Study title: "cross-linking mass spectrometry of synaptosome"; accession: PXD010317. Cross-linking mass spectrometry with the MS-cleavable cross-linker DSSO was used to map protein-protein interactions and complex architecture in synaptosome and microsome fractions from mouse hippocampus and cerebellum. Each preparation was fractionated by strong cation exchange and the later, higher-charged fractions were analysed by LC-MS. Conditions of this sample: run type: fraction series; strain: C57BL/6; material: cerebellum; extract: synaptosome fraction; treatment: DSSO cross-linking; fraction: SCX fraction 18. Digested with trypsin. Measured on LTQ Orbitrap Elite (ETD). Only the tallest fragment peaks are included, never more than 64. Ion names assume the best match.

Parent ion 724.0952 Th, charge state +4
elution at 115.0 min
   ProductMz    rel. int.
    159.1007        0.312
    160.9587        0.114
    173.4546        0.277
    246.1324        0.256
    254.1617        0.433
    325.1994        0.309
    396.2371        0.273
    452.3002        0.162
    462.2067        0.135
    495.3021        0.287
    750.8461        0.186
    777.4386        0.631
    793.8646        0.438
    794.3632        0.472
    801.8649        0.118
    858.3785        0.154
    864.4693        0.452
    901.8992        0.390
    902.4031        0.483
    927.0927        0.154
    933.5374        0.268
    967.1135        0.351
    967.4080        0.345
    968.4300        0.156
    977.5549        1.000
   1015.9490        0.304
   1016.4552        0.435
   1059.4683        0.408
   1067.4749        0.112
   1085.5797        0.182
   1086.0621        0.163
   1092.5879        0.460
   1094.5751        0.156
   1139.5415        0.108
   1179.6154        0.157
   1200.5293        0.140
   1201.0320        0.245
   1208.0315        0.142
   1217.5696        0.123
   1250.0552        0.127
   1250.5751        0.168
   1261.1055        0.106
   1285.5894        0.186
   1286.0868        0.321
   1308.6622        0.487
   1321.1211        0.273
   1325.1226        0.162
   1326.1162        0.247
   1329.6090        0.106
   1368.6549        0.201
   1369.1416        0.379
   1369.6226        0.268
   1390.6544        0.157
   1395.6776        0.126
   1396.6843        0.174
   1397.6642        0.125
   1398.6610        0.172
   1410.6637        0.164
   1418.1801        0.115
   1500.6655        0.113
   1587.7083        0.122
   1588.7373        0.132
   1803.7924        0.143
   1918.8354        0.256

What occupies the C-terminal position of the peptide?
R (arginine).

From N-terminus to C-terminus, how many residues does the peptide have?
It has 27 residues.

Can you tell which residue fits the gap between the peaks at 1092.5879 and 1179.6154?
The residue mass of serine (S) is 87.0320, which matches the gap of 87.0275.

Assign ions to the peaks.
159.10 z1 | 246.13 z2 | 254.16 c2 | 325.20 c3 | 396.24 c4 | 462.21 z4 | 495.30 c5 | 777.44 c8 | 793.86 z14²⁺ | 794.36 z14²⁺ iso1 | 858.38 z15²⁺ | 864.47 c9 | 901.90 z16²⁺ | 902.40 z16²⁺ iso1 | 977.55 c10 | 1015.95 z18²⁺ | 1016.46 z18²⁺ iso1 | 1059.47 z19²⁺ | 1092.59 c11 | 1179.62 c12 | 1200.53 z22²⁺ | 1201.03 z22²⁺ iso1 | 1250.06 z23²⁺ | 1285.59 z24²⁺ | 1286.09 z24²⁺ iso1 | 1308.66 c13 | 1321.12 z25²⁺ | 1325.12 c25²⁺ | 1368.65 c26²⁺ | 1395.68 c14 | 1396.68 c14 iso1 | 1803.79 z16+H | 1918.84 z17+H

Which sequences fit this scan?
VHAAVQPGSLDSESGIFAC[Carbamidomethyl]AFDRSESR, 99%

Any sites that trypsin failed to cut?
1 left uncut: after R23.

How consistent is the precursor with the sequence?
theoretical_mz=724.0938; error=+1.9 ppm.

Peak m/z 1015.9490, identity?
The signal at m/z 1015.9490 is annotated z18²⁺: the last 18 residues (LDSESGIFACAFDRSESR), charge 2+.

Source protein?
Pleiotropic regulator 1 (Plrg1, Q922V4), residues 449 to 475.